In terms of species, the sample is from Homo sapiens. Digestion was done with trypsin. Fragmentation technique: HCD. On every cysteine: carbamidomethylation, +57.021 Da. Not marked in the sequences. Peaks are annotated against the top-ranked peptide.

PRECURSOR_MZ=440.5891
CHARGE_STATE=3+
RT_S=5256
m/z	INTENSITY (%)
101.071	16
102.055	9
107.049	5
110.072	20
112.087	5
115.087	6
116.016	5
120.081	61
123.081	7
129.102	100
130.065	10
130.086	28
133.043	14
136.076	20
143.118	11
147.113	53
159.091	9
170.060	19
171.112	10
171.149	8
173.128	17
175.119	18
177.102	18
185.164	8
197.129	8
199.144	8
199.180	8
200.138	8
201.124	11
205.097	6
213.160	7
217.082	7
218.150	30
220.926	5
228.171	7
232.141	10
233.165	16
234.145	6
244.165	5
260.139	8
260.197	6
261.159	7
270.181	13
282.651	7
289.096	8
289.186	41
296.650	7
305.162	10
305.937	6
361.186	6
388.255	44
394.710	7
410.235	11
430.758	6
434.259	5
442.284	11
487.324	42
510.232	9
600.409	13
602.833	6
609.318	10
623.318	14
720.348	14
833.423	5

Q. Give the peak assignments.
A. {"imm(Q)": 101.071, "imm(F)": 120.081, "y1-H2O": 129.102, "y1-NH3": 130.086, "imm(C(cam))": 133.043, "y1": 147.113, "y2-H2O": 200.138, "y2-NH3": 201.124, "y2": 218.150, "b2": 228.171, "y5²⁺": 244.165, "internal-VVA": 270.181, "y3": 289.186, "b5²⁺": 296.650, "y4": 388.255, "y5": 487.324, "y6": 600.409, "b6": 720.348}

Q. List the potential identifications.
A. VKGFCQLVVAAK (prob. 99%)

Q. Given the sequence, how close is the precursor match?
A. m/z (calc) = 440.5883; error = +1.8 ppm.

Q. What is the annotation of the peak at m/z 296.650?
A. mz=296.650; ion=b5²⁺; description=the first 5 residues (VKGFC), charge 2+